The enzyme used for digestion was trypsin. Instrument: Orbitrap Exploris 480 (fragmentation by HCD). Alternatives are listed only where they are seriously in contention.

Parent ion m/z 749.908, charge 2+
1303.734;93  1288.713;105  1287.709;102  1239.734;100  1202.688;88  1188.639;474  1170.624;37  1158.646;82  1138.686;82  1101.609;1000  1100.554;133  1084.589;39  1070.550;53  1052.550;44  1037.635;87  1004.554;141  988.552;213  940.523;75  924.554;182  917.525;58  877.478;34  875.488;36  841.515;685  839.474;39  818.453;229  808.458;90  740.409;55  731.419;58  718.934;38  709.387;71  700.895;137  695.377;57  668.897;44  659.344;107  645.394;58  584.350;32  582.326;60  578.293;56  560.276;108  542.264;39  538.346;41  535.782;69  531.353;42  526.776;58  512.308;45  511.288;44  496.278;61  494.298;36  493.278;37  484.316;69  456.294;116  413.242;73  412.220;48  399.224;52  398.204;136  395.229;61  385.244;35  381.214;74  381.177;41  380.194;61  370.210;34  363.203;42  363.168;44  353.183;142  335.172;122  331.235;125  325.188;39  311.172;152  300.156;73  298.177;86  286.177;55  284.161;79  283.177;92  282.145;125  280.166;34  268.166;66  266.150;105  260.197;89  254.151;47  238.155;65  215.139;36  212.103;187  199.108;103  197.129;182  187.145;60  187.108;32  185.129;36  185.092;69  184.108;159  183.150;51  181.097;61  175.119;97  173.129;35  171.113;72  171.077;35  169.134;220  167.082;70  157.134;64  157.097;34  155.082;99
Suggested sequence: ALTIC[Carbamidomethyl]TVSDHILR [very likely, 90%]
PTMs: carbamidomethylation on C5
Formula: C64H111N19O20S
Intensity explained: 7%
Bonds covered: 8 of 12
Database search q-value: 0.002
Neutral mass: 1497.801 Da
Order taken from the database: A1-L2, S8-D9, H10-L12
Ion assignments:
1100.554,y9
175.119,y1
940.523,y8
268.166,b3-H2O
157.134,a2
286.177,b3
740.409,y6
538.346,y4
542.264,y9-NH3²⁺
839.474,y7
185.129,b2
Probably co-isolated: VPTTLM[Oxidation]PVNTVALK, 2+, precursor 750.43. Ions: b2 197.129, y2 260.197, b3 298.177, y3 331.235, b4 399.224, b5 512.308, y5 531.353, y6 645.394, b6 659.344, y8 841.515, y9 988.552, b10 1070.550, y11 1202.688, y12 1303.734